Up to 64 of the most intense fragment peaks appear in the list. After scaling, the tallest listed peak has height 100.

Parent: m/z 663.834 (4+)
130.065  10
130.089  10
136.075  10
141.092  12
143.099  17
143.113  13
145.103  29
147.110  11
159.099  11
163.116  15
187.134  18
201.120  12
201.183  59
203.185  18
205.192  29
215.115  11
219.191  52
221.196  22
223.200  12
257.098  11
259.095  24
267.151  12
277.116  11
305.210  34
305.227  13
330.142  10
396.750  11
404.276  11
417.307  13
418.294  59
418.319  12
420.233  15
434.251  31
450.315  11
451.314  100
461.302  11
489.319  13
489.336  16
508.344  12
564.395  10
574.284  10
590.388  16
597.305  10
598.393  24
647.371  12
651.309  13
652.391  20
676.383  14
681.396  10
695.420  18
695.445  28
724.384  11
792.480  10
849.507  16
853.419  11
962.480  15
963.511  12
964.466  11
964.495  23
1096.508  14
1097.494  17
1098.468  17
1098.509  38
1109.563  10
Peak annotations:
  451.314 y1
  598.393 y2
  695.445 y3
  792.480 y4
  396.750 y4^2
  849.507 y5
  418.294 b1
  489.336 b2
  590.388 b3
  964.495 b7
Possible peptides:
  [iTRAQ8plex]-LATGSDDNC[Carbamidomethyl]AAFFEGPPFK[iTRAQ8plex] - 0.99
PTMs: an iTRAQ 8-plex tag on the N-terminus, carbamidomethylation on C9 and an iTRAQ 8-plex tag on K19
Chemical formula: C105[13C]14H178N28[15N]2O36S
Calculated monoisotopic mass: 2651.3151 Da
Share of listed intensity explained: 25%
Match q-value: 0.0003
From protein: WD repeat domain 1 (WDR1, A0ABI7ZXA9)
Stretches of unproven order: G4-D7, N8-E14

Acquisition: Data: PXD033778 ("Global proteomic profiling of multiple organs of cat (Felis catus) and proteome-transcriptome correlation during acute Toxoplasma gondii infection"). The sample was prepared from Felis catus. Sample details: time: 7 days post-infection. The digesting enzyme was trypsin. MS instrument: TripleTOF 5600.